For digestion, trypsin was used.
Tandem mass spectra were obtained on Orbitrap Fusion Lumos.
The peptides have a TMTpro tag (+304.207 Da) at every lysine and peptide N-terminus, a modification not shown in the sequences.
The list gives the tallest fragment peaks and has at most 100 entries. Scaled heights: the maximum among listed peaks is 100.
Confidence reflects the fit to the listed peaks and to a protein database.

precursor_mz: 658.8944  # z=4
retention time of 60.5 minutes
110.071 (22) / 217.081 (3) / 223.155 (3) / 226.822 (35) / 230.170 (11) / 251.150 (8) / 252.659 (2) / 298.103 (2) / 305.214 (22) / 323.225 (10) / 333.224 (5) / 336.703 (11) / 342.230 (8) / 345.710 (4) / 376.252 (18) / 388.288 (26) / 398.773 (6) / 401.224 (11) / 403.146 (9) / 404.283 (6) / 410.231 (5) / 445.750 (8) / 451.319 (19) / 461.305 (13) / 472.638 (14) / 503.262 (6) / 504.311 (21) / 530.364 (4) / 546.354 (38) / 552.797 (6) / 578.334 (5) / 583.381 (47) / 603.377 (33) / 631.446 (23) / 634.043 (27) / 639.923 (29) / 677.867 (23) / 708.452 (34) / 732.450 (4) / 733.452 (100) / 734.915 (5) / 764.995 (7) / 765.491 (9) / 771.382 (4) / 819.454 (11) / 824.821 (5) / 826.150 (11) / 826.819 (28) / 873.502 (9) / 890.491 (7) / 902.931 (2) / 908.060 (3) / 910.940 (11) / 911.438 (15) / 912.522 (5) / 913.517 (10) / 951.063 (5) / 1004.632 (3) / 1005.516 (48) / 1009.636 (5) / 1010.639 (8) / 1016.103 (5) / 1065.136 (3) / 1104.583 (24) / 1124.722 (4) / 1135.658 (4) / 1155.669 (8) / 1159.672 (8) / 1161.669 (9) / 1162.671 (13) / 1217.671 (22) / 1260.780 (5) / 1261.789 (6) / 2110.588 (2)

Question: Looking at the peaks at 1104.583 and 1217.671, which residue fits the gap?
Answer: A gap of 113.088 fits leucine or isoleucine (L/I), residue mass 113.084.

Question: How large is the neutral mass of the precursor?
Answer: 2631.548 Da; that is (m/z − 1.00728) times 4.

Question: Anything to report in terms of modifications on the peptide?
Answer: Nope.

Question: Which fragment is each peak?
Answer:
  451.32 y1 +K
  733.45 y4 +PGQ
  583.38 y5++ +K
  639.92 y6++ +L
  708.45 y7++ +H
  472.64 y7+++
  765.00 y8++ +I
  1065.14 y14++
  376.25 b1 +A
  504.31 b2 +Q
  603.38 b3 +V
  819.45 b5 +SE
  890.49 b6 +A
  1005.52 b7 +D
  1104.58 b8 +V
  1217.67 b9 +I
  677.87 b10++ +H
  634.04 b12+++ +LK
  217.08 SE internal
  223.16 IH-CO internal
  251.15 IH internal
  403.15 SEAD internal
  530.36 KP internal
  110.07 H immonium
  305.21 tag ion
  765.49 y8++ M+1

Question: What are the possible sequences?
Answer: AQVSEADVIHLKPGQK, probability 0.99

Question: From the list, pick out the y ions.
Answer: y1, y4, y5, y6, y7, y8 and y14.

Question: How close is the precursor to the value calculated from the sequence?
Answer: The theoretical value, m/z 658.8955, yields a relative error of -1.7 ppm.

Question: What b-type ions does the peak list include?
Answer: b1, b2, b3, b5, b6, b7, b8, b9, b10 and b12.